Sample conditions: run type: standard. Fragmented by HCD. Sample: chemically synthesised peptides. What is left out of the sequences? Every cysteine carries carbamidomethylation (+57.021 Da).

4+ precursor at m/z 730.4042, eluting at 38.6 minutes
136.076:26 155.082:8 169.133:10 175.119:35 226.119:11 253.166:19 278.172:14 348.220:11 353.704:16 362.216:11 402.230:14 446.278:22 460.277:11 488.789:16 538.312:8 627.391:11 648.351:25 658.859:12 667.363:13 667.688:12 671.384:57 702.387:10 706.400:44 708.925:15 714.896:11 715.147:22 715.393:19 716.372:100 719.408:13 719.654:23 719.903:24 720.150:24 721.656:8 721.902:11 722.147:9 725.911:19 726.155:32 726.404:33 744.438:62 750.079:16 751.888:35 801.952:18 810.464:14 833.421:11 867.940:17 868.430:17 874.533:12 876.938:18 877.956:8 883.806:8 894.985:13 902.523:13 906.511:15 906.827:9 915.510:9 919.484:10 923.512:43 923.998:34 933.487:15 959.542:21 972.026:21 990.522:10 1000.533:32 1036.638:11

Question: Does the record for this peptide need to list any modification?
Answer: No modifications to list.

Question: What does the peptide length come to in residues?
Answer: Residue count: 27.

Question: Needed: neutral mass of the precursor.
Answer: (m/z − 1.00728) × 4 = 2917.588 Da.

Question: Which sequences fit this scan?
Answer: {"LRERPAPVGPGGEDAYSLLLRPQLGTR": "99%"}

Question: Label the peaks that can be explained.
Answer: {"immonium Y": 136.08, "int(GP)": 155.08, "y1": 175.12, "int(PQ)": 226.12, "b2-17": 253.17, "b4^2+": 278.17, "b6-17^2+": 353.70, "b6^2+": 362.22, "b7-17^2+": 402.23, "y4": 446.28, "b8^2+": 460.28, "b9^2+": 488.79, "b4-17": 538.31, "y11^2+": 627.39, "y18^3+": 648.35, "b13^2+": 658.86, "y19^3+": 667.36, "y6": 671.38, "b6-17": 706.40, "y12^2+": 708.93, "b14^2+": 716.37, "parent-18^4+": 725.91, "parent-17^4+": 726.16, "parent-17^4+ isotope": 726.40, "y13^2+": 744.44, "b21^3+": 750.08, "b15^2+": 751.89, "y14^2+": 801.95, "y7-17": 810.46, "b16^2+": 833.42, "b17-18^2+": 867.94, "b17-17^2+": 868.43, "b17^2+": 876.94, "y25^3+": 883.81, "y16^2+": 894.99, "b8-17": 902.52, "b26^3+": 915.51, "b18^2+": 933.49, "b9-17": 959.54, "y18^2+": 972.03, "y19^2+": 1000.53, "y9-17": 1036.64}